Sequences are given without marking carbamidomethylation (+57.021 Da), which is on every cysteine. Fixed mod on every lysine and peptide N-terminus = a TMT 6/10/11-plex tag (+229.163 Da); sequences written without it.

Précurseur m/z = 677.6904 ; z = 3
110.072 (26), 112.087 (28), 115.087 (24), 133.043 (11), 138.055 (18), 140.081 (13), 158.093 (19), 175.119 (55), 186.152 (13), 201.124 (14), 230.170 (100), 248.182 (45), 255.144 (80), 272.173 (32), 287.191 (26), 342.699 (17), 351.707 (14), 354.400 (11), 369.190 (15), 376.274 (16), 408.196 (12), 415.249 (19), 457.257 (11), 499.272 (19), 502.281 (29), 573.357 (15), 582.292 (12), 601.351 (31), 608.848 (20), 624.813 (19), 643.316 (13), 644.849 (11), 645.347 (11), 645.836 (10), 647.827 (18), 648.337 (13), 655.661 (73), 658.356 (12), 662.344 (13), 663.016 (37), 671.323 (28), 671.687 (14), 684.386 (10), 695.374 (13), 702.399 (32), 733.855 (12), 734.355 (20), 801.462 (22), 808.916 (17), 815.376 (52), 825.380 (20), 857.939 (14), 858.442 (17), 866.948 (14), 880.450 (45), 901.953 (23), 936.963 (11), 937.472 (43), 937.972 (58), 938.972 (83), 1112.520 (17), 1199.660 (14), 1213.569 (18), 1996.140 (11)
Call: GQSVTVTGTRPCTANPR
Confidence in the match: 99%
Mods: only the fixed ones | Chemical formula: C80[13C]4H144N27[15N]O28S | Precursor error: -1.8 ppm | Share of listed intensity explained: 47% | Cleavages seen: 10 of 16 | Precursor neutral mass: 2030.049 Da | Order not shown by the fragments: T7-R10, P11-T13, A14-N15
Annotation: Imm-R-NH3 = 112.09; Imm-C(cam) = 133.04; y1-NH3 = 158.09; y1 = 175.12; cleaved tag = 230.17; y2-NH3 = 255.14; y2 = 272.17; b1 = 287.19; y3-NH3 = 369.19; y7++ = 408.20; b2 = 415.25; y4 = 457.26; b3 = 502.28; a4 = 573.36; b4 = 601.35; b10++ = 608.85; p-H2O+++ = 671.69; b5-H2O = 684.39; b5 = 702.40; b6 = 801.46; y15++ = 808.92; y7 = 815.38; b15++ = 880.45; y10-NH3 = 1112.52; b10-NH3 = 1199.66; y11-NH3 = 1213.57

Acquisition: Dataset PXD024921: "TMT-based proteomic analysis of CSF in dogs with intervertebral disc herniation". Sample organism: Canis lupus familiaris. Conditions of this sample: material: cerebrospinal fluid; multiplexed groups: intervertebral disc herniation and healthy control, with pooled internal standard. Proteins were digested with trypsin. Spectra were acquired on Q Exactive Plus.